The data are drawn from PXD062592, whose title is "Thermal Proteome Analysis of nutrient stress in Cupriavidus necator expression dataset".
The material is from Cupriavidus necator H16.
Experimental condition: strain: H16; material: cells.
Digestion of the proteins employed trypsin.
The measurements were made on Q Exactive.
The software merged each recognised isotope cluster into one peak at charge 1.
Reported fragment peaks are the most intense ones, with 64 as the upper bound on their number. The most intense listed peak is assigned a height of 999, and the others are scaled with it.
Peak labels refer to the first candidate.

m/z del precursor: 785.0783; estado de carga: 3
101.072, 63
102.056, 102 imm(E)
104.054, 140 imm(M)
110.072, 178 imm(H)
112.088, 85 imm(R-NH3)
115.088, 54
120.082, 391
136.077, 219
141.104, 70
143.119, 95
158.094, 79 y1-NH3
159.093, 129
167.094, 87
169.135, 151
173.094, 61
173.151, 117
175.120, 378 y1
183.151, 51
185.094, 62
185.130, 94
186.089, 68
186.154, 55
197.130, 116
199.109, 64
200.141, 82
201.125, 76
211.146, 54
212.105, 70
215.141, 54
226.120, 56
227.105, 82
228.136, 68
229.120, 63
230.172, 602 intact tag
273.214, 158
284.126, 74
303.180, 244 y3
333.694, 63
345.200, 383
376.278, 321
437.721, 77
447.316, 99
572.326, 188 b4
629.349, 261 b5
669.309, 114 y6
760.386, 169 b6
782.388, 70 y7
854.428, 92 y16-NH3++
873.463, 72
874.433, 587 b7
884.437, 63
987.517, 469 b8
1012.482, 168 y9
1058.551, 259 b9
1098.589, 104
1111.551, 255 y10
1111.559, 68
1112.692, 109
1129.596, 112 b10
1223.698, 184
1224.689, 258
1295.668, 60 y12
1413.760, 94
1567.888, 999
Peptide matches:
* [TMT6plex]-VGADGMNLAAIVETLGH[Carbamidomethyl]DGAR	0.70
Neutral mass: 2352.213 Da